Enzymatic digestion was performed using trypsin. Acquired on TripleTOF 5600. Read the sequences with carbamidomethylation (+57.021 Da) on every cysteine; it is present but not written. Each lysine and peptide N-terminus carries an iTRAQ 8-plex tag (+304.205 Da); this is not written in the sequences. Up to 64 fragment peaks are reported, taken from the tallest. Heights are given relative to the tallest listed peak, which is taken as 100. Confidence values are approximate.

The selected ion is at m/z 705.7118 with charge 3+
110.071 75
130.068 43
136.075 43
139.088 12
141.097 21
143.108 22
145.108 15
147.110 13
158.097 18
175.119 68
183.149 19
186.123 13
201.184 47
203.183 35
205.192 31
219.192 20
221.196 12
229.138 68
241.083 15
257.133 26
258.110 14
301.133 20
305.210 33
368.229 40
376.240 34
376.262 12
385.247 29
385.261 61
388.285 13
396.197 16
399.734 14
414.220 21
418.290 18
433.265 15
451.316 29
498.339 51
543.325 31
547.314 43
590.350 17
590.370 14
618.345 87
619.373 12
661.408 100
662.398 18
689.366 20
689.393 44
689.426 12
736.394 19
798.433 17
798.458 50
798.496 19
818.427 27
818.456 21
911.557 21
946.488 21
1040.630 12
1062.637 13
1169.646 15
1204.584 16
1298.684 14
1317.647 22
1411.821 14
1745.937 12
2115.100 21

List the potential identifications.
AGGGAAEQEELHYIPIR
Match probability: 0.99

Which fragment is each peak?
110.071: H immonium, 136.075: Y immonium, 175.119: y1+, 258.110: int EQ, 305.210: tag ion, 368.229: y3-NH3+, 385.261: y3+, 399.734: y6++, 433.265: b2+, 498.339: y4+, 547.314: b4+, 618.345: b5+, 661.408: y5+, 689.393: b6+, 798.458: y6+, 818.427: b7+, 911.557: y7+, 946.488: b8+, 1169.646: y9+, 1204.584: b10+, 1317.647: b11+, 2115.100: precursor+

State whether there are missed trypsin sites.
Count: 0.

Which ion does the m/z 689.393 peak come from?
m/z 689.393 is assigned as b6+, that is, the first 6 residues (AGGGAA), charge 1+.

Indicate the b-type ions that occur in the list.
b2, b4, b5, b6, b7, b8, b10 and b11.